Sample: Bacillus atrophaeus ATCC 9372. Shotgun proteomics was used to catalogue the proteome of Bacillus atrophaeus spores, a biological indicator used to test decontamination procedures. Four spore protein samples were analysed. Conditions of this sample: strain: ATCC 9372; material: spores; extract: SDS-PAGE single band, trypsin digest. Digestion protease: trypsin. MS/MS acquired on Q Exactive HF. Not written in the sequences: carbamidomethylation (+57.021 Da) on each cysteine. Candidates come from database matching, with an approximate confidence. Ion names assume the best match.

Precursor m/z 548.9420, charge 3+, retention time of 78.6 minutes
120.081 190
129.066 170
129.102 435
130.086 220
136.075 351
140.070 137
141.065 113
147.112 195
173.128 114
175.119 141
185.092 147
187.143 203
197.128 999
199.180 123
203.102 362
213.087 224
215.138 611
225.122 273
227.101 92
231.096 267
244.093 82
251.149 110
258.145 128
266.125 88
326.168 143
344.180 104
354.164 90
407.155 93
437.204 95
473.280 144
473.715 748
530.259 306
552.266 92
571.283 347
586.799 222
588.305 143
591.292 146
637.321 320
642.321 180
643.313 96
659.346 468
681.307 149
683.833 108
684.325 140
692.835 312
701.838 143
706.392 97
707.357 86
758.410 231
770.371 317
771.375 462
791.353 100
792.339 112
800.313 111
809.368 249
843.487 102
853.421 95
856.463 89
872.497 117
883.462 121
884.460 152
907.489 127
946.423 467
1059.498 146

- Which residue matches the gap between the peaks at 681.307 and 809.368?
  gap=128.061; residue=glutamine (Q); residue mass=128.059

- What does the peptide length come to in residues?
  Number of residues: 13.

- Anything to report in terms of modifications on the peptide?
  No modifications to list.

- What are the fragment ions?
  y(1) +K: 147.112
y(4) +EFE: 552.266
y(5) +E: 681.307
y(6) +Q: 809.368
y(7) +H: 946.423
y(7)²⁺: 473.715
y(8) +I: 1059.498
y(8)²⁺: 530.259
y(9)²⁺ +L: 586.799
y(10)²⁺ +T: 637.321
y(11)²⁺ +E: 701.838
y(1)-H2O: 129.102
y(1)-NH3: 130.086
y(2)-H2O: 258.145
y(6)-H2O: 791.353
y(6)-NH3: 792.339
y(11)-H2O²⁺: 692.835
b(2)-H2O: 225.122
b(3)-H2O: 354.164
a(2): 215.138
a(3): 344.180
immonium F: 120.081

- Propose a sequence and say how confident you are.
  ELETLIHQEEFEK
Estimated probability: 0.99
Another precursor seems to contribute: RADLDAQLVADNIAR, 3+, precursor 547.63. Ions: y(1) 175.119, y(4) 473.280, b(5) 571.283, y(5) 588.305, b(6) 642.321, y(6) 659.346, y(7) 758.410, b(8) 883.462